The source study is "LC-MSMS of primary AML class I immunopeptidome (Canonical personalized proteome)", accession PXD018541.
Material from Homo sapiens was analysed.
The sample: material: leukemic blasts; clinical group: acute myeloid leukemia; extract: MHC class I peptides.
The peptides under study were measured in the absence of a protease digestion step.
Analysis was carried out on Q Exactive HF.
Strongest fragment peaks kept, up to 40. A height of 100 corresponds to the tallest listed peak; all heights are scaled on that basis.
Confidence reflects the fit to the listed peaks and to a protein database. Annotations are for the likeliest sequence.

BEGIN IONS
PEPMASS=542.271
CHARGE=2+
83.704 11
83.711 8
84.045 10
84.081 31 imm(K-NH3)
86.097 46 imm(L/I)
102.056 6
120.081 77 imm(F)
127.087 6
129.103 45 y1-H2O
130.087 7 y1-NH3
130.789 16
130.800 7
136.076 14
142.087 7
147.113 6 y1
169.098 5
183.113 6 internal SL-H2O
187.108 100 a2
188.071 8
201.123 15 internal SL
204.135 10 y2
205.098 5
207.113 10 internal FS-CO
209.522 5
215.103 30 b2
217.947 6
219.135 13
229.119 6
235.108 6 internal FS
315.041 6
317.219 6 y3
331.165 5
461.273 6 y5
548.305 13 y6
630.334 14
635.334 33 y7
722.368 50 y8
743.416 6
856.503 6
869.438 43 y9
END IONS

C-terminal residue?
Lysine, i.e. K.

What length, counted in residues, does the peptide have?
11 amino acid residues.

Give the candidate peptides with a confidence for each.
DVFSSSGSLGK (confidence 0.99)

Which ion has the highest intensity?
What appears at m/z 187.108 is a2, namely the first 2 residues (DV), charge 1+, minus CO.

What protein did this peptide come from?
MRG/MORF4L-binding protein (MRGBP, Q9NV56), residues 142 to 152.